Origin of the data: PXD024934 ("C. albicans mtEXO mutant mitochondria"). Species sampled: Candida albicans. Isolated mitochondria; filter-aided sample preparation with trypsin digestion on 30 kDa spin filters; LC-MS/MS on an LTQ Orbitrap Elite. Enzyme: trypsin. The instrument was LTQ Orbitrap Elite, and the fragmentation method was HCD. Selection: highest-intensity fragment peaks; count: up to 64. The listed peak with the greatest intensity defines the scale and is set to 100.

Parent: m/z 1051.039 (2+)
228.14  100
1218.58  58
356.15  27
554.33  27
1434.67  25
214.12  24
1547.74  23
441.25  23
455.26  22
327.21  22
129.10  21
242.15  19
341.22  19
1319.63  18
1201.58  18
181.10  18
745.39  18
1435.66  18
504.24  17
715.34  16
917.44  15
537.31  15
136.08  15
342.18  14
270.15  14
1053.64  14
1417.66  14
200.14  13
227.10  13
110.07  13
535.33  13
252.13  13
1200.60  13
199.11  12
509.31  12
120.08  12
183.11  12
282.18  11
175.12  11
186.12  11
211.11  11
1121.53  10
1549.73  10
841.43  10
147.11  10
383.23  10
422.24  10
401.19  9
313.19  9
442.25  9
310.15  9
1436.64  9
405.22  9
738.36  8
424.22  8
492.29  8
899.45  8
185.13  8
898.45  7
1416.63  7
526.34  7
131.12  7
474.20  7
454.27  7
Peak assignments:
imm(F) 120.08
y1-H2O 129.10
y1 147.11
int(TP-H2O) 181.10
int(NV-CO) 186.12
int(TP) 199.11
a2 200.14
b2-NH3 211.11
int(NV) 214.12
b2 228.14
int(INV) 327.21
b3 341.22
int(NIN) 342.18
b4 455.26
int(PGFGD) 474.20
y4 504.24
a5 526.34
b5-NH3 537.31
b5 554.33
y6 745.39
y8 917.44
y10 1121.53
y11 1218.58
y12 1319.63
y13-H2O 1416.63
y14 1547.74
Potential peptides:
1) LNINVIDTPGFGDQINNEK - very high, 99%
Chemical formula: C91H145N25O32
Theoretical neutral mass: 2100.0487 Da
Cleavages seen: 11 of 18
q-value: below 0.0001
Measured neutral mass: 2100.063 Da
Residues whose order the peaks leave open: L1-N2, I6-D7, G10-F11, G12-D13, Q14-I15, N16-E18
Probable co-eluting peptide: LQAQPTMAPVYPEEPTALAA (2+), giving b2 242.15, b3 313.19, b4 441.25, b8 841.43, y9 898.45